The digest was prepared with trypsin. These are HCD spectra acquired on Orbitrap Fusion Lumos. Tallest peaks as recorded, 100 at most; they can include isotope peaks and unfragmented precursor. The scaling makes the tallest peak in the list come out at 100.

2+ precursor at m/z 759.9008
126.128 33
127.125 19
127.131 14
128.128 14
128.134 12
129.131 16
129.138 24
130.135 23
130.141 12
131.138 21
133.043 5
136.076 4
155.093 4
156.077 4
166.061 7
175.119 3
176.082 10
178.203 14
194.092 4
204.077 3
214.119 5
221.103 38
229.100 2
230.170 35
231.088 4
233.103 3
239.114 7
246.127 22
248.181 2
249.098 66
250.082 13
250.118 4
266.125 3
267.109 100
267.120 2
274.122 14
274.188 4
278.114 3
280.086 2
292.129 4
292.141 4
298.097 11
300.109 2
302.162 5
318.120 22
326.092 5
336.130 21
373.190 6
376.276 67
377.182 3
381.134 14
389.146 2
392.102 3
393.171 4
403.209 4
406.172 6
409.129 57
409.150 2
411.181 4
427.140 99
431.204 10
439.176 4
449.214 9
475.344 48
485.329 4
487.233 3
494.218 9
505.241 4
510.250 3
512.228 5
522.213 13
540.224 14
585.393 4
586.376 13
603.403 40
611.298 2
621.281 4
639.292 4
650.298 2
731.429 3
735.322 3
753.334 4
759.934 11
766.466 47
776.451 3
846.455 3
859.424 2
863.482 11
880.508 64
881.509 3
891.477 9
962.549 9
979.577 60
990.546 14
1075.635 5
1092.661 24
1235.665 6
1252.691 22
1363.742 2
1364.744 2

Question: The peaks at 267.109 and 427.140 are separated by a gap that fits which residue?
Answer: The gap equals 160.031 and corresponds to cysteine (C) with carbamidomethylation, which has a residue mass of 160.031.

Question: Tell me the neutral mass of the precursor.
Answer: 1517.787 Da [(m/z − 1.00728) × 2].

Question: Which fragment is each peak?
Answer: 376.276 y_1; 475.344 y_2; 603.403 y_3; 766.466 y_4; 880.508 y_5; 979.577 y_6; 1092.661 y_7; 1252.691 y_8; 267.109 b_2; 427.140 b_3; 540.224 b_4; 639.292 b_5; 753.334 b_6; 585.393 y_3-H2O; 586.376 y_3-NH3; 863.482 y_5-NH3; 962.549 y_6-NH3; 1075.635 y_7-NH3; 1235.665 y_8-NH3; 249.098 b_2-H2O; 409.129 b_3-H2O; 522.213 b_4-H2O; 621.281 b_5-H2O; 735.322 b_6-H2O; 239.114 a_2; 512.228 a_4; 611.298 a_5; 214.119 internal VN; 246.127 internal C[+57.0215]I-CO; 250.118 internal NY-CO; 274.122 internal C[+57.0215]I; 278.114 internal NY; 292.129 internal YQ; 298.097 internal HC[+57.0215]; 373.190 internal C[+57.0215]IV; 377.182 internal VNY; 406.172 internal NYQ; 411.181 internal HC[+57.0215]I; 487.233 internal C[+57.0215]IVN; 505.241 internal VNYQ; 510.250 internal HC[+57.0215]IV; 133.043 C(cam) immonium; 136.076 Y immonium; 230.170 cleaved tag; 126.128 reporter; 127.125 reporter; 127.131 reporter; 128.128 reporter; 128.134 reporter; 129.131 reporter; 129.138 reporter; 130.135 reporter; 130.141 reporter; 131.138 reporter; 881.509 y_5 isotope

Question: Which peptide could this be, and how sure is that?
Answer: EHC[+57.0215]IVNYQVK[+229.1629]
Match confidence: near certain

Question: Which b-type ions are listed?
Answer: b2, b3, b4, b5 and b6.